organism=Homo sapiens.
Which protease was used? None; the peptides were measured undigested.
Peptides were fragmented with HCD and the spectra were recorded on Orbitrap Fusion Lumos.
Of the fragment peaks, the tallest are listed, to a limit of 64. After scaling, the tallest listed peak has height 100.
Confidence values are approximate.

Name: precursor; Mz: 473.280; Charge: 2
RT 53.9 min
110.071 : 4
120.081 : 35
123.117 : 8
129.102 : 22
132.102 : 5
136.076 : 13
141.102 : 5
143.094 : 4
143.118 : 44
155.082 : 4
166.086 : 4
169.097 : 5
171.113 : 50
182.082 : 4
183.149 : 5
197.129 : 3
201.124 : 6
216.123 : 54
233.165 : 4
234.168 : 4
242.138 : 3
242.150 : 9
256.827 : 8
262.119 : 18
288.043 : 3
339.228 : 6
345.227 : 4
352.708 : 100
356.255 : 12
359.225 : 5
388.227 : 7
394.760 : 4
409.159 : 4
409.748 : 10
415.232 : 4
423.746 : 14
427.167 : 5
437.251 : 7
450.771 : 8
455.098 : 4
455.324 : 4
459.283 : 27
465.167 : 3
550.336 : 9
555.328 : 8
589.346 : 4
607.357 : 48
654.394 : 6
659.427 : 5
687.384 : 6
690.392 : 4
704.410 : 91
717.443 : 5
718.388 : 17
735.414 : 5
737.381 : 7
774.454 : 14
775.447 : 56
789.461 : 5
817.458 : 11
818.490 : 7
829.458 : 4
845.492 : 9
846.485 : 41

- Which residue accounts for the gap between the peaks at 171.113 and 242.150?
  Gap: 71.037 | Match: alanine (A) | Residue mass: 71.037

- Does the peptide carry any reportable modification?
  None to report.

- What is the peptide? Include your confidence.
  AVAPGLVRY
Reliability: very likely
Runners-up: VAAPGLVRY [long shot]
Two adjacent residues could be the other way round.

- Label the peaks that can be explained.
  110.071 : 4 unassigned
120.081 : 35 unassigned
123.117 : 8 unassigned
129.102 : 22 unassigned
132.102 : 5 unassigned
136.076 : 13 imm(Y)
141.102 : 5 int AP-CO
143.094 : 4 unassigned
143.118 : 44 a2
155.082 : 4 int PG
166.086 : 4 unassigned
169.097 : 5 int AP
171.113 : 50 b2
182.082 : 4 y1
183.149 : 5 unassigned
197.129 : 3 unassigned
201.124 : 6 unassigned
216.123 : 54 unassigned
233.165 : 4 unassigned
234.168 : 4 unassigned
242.138 : 3 unassigned
242.150 : 9 b3
256.827 : 8 unassigned
262.119 : 18 unassigned
288.043 : 3 unassigned
339.228 : 6 unassigned
345.227 : 4 unassigned
352.708 : 100 y6++
356.255 : 12 unassigned
359.225 : 5 unassigned
388.227 : 7 y7++
394.760 : 4 unassigned
409.159 : 4 unassigned
409.748 : 10 unassigned
415.232 : 4 unassigned
423.746 : 14 unassigned
427.167 : 5 unassigned
437.251 : 7 y3
450.771 : 8 unassigned
455.098 : 4 unassigned
455.324 : 4 unassigned
459.283 : 27 unassigned
465.167 : 3 unassigned
550.336 : 9 y4
555.328 : 8 unassigned
589.346 : 4 unassigned
607.357 : 48 y5
654.394 : 6 unassigned
659.427 : 5 unassigned
687.384 : 6 y6-NH3
690.392 : 4 unassigned
704.410 : 91 y6
717.443 : 5 unassigned
718.388 : 17 unassigned
735.414 : 5 unassigned
737.381 : 7 unassigned
774.454 : 14 unassigned
775.447 : 56 y7
789.461 : 5 unassigned
817.458 : 11 unassigned
818.490 : 7 unassigned
829.458 : 4 unassigned
845.492 : 9 unassigned
846.485 : 41 unassigned

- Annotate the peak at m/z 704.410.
  The ion y6 gives the peak at m/z 704.410; it corresponds to the last 6 residues (PGLVRY), charge 1+.

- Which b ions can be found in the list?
  b2 and b3.

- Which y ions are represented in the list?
  y1, y3, y4, y5, y6 and y7.